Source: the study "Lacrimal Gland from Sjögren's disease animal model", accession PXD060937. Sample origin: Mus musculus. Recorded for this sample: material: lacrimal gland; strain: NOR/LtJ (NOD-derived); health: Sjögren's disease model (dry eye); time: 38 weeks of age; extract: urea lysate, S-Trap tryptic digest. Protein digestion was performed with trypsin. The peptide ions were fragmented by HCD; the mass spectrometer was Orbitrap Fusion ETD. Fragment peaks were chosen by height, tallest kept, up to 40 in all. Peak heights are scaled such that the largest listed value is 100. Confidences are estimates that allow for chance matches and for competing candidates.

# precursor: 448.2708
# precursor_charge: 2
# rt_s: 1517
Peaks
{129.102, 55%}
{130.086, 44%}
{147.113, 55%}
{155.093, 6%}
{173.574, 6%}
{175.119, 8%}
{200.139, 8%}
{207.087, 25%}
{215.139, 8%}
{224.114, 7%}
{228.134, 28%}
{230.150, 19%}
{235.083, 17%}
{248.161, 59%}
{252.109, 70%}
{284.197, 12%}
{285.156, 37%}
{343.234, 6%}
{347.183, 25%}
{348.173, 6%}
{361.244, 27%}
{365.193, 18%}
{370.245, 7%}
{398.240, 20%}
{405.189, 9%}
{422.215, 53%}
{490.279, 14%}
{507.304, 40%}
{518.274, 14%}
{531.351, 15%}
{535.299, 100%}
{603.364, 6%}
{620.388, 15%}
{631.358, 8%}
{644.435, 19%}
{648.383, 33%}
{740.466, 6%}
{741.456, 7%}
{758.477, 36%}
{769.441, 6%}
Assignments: y1 (147.11); y2 (248.16); y3 (361.24); y5 (531.35); y6 (644.44); y7 (758.48); b2 (252.11); b3 (365.19); b4 (422.22); b5 (535.30); b6 (648.38); y1-18 (129.10); y1-17 (130.09); y2-18 (230.15); y3-18 (343.23); y7-18 (740.47); y7-17 (741.46); b2-17 (235.08); b3-18 (347.18); b4-17 (405.19); b5-17 (518.27); b6-17 (631.36); a2 (224.11); a5 (507.30); a6 (620.39); internal-NL-28 (200.14); internal-LT (215.14); internal-NL (228.13); internal-LGI (284.20); internal-NLG (285.16); internal-NLGI (398.24)
Leading candidate: HNLGILTK
Confidence in the match: 98%
Modifications: none
Elemental formula: C40H70N12O11
Explained intensity: 91%
Bonds covered: 7 of 7
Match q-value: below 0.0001
Neutral mass: 894.527 Da
Residues whose order the peaks leave open: none